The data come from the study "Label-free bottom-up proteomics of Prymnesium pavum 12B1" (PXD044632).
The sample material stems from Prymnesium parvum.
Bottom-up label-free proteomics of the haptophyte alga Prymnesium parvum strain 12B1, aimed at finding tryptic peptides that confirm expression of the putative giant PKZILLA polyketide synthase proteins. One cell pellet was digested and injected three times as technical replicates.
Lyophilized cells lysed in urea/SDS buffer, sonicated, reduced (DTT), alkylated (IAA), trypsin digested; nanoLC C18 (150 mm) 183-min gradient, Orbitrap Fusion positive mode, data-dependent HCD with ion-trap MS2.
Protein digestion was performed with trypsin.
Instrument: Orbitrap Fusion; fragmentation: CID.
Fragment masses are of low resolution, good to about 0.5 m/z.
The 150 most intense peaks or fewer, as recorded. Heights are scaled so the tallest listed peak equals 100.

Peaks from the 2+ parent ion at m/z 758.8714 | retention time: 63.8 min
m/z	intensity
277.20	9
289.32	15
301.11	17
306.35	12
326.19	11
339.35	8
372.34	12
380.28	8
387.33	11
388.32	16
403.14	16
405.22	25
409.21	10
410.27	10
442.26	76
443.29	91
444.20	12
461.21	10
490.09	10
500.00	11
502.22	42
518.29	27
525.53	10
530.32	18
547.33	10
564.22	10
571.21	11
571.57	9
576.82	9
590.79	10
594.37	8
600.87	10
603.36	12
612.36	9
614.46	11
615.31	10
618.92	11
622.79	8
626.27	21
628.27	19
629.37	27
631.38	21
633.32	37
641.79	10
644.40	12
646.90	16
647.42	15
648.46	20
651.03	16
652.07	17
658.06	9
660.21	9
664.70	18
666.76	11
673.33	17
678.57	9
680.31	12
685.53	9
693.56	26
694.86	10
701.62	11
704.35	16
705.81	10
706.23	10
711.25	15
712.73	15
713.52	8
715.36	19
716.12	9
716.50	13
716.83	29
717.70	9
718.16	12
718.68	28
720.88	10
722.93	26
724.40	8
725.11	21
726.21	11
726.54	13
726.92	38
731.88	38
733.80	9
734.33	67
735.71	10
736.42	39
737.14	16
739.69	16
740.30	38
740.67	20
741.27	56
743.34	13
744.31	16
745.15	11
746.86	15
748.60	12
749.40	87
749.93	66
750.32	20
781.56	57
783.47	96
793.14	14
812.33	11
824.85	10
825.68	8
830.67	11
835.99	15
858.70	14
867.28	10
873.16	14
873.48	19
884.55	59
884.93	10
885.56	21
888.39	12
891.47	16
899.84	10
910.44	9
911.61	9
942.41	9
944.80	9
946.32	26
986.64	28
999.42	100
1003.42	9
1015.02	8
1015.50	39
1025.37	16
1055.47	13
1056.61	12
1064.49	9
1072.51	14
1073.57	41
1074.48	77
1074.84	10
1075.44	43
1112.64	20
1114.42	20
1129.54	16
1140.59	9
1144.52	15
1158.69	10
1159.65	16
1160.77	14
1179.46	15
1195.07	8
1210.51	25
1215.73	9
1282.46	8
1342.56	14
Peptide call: AGM[Oxidation]EIDTPALNVNR, secure, 99%
Mods: oxidation on M3; Molecular formula: C62H105N19O23S; Mass error: -4.5 ppm; Protein match: Uncharacterized protein (AB1Y20_002845, A0AB34JAB4); Taxon: Prymnesium parvum; Residues whose order the peaks leave open: A1-E4, P8-L10, V12-N13
Fragment ions: y3 at 388.32 | b4 at 405.22 | y4 at 502.22 | b5 at 518.29 | b6 at 633.32 | b7 at 734.33 | parent-H2O 2+ at 749.40 | y7 at 783.47 | y8 at 884.55 | y9 at 999.42 | b10 at 1015.50 | y10 at 1112.64 | b11 at 1129.54 | b13 at 1342.56